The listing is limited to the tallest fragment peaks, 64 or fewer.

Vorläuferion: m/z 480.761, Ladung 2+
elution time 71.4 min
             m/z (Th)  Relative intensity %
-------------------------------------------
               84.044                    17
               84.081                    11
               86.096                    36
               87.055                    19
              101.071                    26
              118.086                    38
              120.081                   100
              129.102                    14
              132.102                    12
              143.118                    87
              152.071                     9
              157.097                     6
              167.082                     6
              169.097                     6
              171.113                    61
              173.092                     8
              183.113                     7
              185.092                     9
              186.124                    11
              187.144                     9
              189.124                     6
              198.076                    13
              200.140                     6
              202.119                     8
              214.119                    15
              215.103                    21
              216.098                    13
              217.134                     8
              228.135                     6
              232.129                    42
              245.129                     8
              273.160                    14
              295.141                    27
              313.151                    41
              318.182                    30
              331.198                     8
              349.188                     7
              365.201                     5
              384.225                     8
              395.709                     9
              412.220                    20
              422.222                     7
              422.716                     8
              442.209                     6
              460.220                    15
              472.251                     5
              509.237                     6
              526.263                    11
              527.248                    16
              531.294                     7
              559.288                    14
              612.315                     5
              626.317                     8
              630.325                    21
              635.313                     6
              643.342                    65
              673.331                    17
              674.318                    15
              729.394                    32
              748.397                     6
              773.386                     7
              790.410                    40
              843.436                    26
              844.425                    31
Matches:
#1 AVFPSQVNV 0.99
Modified residues: none | Explained intensity: 72% | Cleavages seen: 5 of 8 | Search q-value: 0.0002 | Residues the ladder does not order: A1-V2, P4-Q6
Interpreted peaks: 118.086 (y1), 232.129 (y2), 331.198 (y3), 643.342 (y6), 790.410 (y7), 171.113 (b2), 318.182 (b3), 630.325 (b6), 729.394 (b7), 843.436 (b8), 214.119 (y2-H2O), 215.103 (y2-NH3), 626.317 (y6-NH3), 773.386 (y7-NH3), 612.315 (b6-H2O), 143.118 (a2), 472.251 (parent-NH3++), 157.097 (internal-PS-CO), 167.082 (internal-PS-H2O), 185.092 (internal-PS), 200.140 (internal-QV-CO), 216.098 (internal-SQ), 217.134 (internal-FP-CO), 228.135 (internal-QV), 245.129 (internal-FP), 295.141 (internal-PSQ-H2O), 313.151 (internal-PSQ), 412.220 (internal-PSQV), 460.220 (internal-FPSQ), 526.263 (internal-PSQVN), 84.044 (Q-NH3 immonium), 87.055 (N immonium), 101.071 (Q immonium), 120.081 (F immonium)

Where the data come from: Sample origin: Homo sapiens. Keep in mind that nobody digested this sample with a protease before measuring it. MS instrument: Orbitrap Fusion | fragmentation: HCD.